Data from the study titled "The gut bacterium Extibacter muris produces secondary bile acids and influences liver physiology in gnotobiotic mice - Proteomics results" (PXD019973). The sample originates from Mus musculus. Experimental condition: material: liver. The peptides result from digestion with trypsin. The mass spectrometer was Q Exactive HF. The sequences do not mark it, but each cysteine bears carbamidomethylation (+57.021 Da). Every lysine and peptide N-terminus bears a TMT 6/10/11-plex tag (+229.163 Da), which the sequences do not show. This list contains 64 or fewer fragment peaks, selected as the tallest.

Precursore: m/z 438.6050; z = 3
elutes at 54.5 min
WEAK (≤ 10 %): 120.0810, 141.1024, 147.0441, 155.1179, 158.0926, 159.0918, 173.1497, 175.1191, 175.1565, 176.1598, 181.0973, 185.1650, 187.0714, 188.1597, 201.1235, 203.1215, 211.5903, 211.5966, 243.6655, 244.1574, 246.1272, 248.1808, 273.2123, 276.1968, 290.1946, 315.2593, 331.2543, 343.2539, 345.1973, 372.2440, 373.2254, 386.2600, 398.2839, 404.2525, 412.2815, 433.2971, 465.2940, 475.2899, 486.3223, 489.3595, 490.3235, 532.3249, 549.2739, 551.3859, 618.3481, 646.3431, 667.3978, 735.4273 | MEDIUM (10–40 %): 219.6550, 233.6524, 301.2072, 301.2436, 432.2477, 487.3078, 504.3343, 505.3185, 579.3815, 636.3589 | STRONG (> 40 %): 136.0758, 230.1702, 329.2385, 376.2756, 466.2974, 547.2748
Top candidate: VHLVMEK
Conf.: very high
Close rivals: none
Modified residues: only the fixed ones
Mass error: -0.8 ppm
Share of listed intensity explained: 51%
Backbone bonds with an ion: 6 of 6
Protein match: Phytanoyl-CoA dioxygenase, peroxisomal (Phyh, O35386)
Protein's organism: Mus musculus
Peak annotations: {"376.28": "y1+", "505.32": "y2+", "636.36": "y3+", "735.43": "y4+", "329.24": "b1+", "466.30": "b2+", "233.65": "b2++", "579.38": "b3+", "290.19": "b3++", "487.31": "y2-H2O+", "244.16": "y2-H2O++", "618.35": "y3-H2O+", "301.24": "a1+", "551.39": "a3+", "230.17": "whole tag"}